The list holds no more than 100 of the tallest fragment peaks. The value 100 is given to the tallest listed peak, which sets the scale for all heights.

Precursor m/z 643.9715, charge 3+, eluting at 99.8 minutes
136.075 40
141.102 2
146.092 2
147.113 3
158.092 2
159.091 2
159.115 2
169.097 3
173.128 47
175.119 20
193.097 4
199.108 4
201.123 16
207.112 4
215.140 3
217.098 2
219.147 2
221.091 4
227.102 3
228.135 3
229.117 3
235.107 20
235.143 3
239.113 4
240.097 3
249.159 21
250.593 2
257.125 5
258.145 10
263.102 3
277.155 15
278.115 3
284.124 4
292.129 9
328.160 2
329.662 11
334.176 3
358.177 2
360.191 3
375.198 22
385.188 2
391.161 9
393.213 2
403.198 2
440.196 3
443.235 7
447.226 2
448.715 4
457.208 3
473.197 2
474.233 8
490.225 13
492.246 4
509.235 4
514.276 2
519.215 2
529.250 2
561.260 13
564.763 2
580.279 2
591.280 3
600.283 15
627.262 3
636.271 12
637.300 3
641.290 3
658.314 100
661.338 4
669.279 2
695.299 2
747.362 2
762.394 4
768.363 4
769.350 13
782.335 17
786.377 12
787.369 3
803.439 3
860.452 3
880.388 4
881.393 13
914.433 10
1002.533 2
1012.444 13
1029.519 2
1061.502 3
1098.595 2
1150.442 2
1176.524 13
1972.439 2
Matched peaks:
175.119  y1
375.198  y3
490.225  y4
561.260  y5
658.314  y6
329.662  y6 2+
786.377  y7
914.433  y8
1061.502  y9
201.123  b2
258.145  b3
492.246  b5
158.092  y1-NH3
358.177  y3-NH3
473.197  y4-NH3
641.290  y6-NH3
768.363  y7-H2O
769.350  y7-NH3
448.715  y8-H2O 2+
403.198  b4-H2O
474.233  b5-H2O
637.300  b6-H2O
173.128  a2
141.102  internal PA-CO
169.097  internal PA
193.097  internal GY-CO
207.112  internal YA-CO
221.091  internal GY
235.107  internal YA
257.125  internal QQ
284.124  internal PAD
292.129  internal GYA
334.176  internal LGY
136.075  imm(Y)
Peptide matches:
#1 SLGYAYVNFQQPADAER isolated at M+1 [0.90]
Intensity explained: 62% | Precursor neutral mass: 1928.893 Da (M+1 peak)

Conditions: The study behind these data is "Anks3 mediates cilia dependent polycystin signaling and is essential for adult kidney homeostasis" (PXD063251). Sample: Mus musculus. The sample: strain: Pkd1 flox/flox; Pax8rtTA; TetOCre; material: primary kidney cell culture; extract: anti-Anks3 immunoprecipitate, 75 kDa gel band. Digestion protease: trypsin. The mass spectrometer was Q Exactive Plus.